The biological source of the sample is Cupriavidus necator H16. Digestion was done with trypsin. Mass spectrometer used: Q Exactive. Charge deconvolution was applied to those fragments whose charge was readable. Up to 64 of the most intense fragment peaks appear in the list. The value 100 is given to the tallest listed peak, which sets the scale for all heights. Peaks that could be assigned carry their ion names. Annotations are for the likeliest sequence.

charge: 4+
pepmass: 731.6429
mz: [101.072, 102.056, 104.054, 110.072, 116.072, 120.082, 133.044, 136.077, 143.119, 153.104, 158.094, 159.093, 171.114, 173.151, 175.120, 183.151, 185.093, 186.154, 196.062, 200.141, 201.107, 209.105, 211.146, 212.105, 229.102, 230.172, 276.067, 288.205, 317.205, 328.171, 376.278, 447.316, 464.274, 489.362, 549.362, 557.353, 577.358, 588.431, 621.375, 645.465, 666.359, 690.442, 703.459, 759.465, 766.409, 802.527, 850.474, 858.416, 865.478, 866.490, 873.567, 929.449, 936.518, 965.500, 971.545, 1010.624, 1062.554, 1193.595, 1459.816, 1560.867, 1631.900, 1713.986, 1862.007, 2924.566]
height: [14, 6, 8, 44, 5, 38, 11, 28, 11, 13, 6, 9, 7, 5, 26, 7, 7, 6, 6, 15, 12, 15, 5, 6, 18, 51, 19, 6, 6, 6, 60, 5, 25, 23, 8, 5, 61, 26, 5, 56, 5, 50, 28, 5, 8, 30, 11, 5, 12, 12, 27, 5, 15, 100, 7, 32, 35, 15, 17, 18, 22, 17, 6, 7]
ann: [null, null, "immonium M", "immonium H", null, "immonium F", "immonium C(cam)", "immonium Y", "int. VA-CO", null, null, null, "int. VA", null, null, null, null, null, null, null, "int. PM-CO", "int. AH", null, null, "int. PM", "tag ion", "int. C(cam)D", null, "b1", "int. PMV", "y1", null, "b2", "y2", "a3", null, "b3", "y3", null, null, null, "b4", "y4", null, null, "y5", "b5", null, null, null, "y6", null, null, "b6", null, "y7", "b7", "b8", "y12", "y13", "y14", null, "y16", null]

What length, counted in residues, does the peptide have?
Length: 23 residues.

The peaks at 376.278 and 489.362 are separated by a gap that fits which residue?
They sit 113.084 apart, and that matches leucine or isoleucine (L/I) (residue mass 113.084).

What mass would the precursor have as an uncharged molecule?
2922.542 Da [(m/z − 1.00728) × 4].

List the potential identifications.
(tmt)-SFILC(cam)DPMVATGYSAAHAVDVLK(tmt)
Probability: 0.99

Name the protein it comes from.
Uracil phosphoribosyltransferase (upp, Q0KD57), residues 130 to 152.